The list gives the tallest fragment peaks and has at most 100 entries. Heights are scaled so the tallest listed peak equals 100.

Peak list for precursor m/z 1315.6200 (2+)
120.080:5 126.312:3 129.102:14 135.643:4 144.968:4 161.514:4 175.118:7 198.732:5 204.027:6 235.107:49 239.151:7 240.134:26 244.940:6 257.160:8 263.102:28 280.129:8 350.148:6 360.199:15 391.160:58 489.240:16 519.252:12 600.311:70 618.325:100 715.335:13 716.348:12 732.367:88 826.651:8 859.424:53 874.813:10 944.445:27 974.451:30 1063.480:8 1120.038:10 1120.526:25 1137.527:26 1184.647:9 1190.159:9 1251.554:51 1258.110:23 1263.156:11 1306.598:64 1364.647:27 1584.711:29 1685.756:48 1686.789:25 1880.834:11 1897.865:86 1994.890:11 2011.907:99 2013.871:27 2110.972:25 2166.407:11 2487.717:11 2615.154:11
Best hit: MPYKVNPDTGYINYDQLEENAR - near certain, 99%
Monoisotopic mass: 2629.2119 Da
Precursor error: +5.2 ppm
Matched intensity: 46%
Bond coverage: 14 of 21
From protein: Serine hydroxymethyltransferase, cytosolic (SHMT1, P34896)
Location: 170-191
Organism: Homo sapiens
Residues the ladder does not order: M1-Y3, P7-D8, G10-Y11, Q16-E18, N20-A21
Fragment assignments: 175.12 [y1], 360.20 [y3], 489.24 [y4], 716.35 [b6-NH3], 859.42 [y7], 974.45 [y8], 1120.04 [y19²⁺], 1137.53 [y9], 1251.55 [y10], 1306.60 [p-H2O²⁺], 1364.65 [y11], 1584.71 [y13], 1685.76 [y14], 1880.83 [y16-NH3], 1897.87 [y16], 1994.89 [y17-NH3], 2011.91 [y17], 2110.97 [y18]

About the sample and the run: Biological source: Homo sapiens. The fragments were produced by HCD.